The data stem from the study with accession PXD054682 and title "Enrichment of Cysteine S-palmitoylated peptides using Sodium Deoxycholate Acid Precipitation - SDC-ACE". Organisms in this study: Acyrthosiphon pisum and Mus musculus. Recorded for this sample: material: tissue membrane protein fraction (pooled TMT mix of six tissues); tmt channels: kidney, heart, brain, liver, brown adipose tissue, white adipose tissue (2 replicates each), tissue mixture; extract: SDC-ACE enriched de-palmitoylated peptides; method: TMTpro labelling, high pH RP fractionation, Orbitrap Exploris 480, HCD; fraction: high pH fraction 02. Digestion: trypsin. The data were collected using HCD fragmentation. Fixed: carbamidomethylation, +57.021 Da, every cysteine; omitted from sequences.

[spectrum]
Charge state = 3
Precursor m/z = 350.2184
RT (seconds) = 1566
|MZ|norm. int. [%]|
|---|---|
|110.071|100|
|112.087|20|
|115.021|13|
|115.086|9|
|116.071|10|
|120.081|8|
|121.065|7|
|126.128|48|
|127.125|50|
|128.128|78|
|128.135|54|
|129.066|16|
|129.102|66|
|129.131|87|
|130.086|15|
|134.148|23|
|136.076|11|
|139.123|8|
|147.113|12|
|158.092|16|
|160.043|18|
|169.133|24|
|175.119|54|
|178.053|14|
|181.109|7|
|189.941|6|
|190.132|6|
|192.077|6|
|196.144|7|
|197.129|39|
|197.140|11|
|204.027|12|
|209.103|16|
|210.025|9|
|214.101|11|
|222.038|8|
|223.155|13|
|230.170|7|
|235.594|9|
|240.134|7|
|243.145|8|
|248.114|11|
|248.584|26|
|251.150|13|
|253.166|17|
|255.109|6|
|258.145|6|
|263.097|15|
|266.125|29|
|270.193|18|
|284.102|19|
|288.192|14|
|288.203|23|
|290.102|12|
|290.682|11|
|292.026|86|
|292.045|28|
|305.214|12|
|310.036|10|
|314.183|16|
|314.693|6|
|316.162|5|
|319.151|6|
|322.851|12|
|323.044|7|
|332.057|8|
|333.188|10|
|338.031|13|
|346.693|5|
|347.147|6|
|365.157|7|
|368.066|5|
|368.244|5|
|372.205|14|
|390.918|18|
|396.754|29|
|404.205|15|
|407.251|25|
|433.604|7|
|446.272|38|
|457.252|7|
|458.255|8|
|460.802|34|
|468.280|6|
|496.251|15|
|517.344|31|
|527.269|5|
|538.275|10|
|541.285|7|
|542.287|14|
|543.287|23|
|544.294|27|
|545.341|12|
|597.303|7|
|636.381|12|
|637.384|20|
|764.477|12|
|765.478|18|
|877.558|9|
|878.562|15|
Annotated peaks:
| m/z | ion |
|---|---|
| 110.071 | Imm-H |
| 112.087 | Imm-R-NH3 |
| 158.092 | y1-NH3+ |
| 175.119 | y1+ |
| 253.166 | b2-NH3+ |
| 270.193 | b2+ |
| 316.162 | y3-NH3+ |
| 333.188 | y3+ |
| 407.251 | b3+ |
| 446.272 | y4+ |
| 468.280 | y8++ |
| 545.341 | y5+ |
Sequence: LRHPVLGTR
How sure: very strong, 99%
Also possible: -
Modifications: none
Theoretical neutral mass: 1047.6301 Da
Explained intensity: 17%
Backbone bonds with an ion: 7 of 8
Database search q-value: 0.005